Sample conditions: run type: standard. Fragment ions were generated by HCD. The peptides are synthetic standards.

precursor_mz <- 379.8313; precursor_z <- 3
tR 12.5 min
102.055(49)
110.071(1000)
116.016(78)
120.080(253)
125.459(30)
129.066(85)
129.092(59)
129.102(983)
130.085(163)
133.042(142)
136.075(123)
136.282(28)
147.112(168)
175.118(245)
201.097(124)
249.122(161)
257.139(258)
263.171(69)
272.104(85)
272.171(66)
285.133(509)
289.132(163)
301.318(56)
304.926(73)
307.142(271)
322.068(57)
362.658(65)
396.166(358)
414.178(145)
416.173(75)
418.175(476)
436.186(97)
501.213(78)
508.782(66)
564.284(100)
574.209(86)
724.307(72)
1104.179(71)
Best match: HFEC(cam)KEC(cam)K (firm)
Modifications: carbamidomethylation on C4 and carbamidomethylation on C7
Error: -2.0 ppm
Share of listed intensity explained: 78%
Bonds covered: 6 of 7
Order not fixed by the main ion series: H1-F2
Annotated peaks: 147.112 -> y(1) | 307.142 -> y(2) | 436.186 -> y(3) | 564.284 -> y(4) | 724.307 -> y(5) | 362.658 -> y(5)²⁺ | 285.133 -> b(2) | 414.178 -> b(3) | 574.209 -> b(4) | 416.173 -> b(6)²⁺ | 129.102 -> y(1)-H2O | 130.085 -> y(1)-NH3 | 289.132 -> y(2)-H2O | 418.175 -> y(3)-H2O | 396.166 -> b(3)-H2O | 257.139 -> a(2) | 102.055 -> imm. E | 110.071 -> imm. H | 120.080 -> imm. F | 133.042 -> imm. C(cam)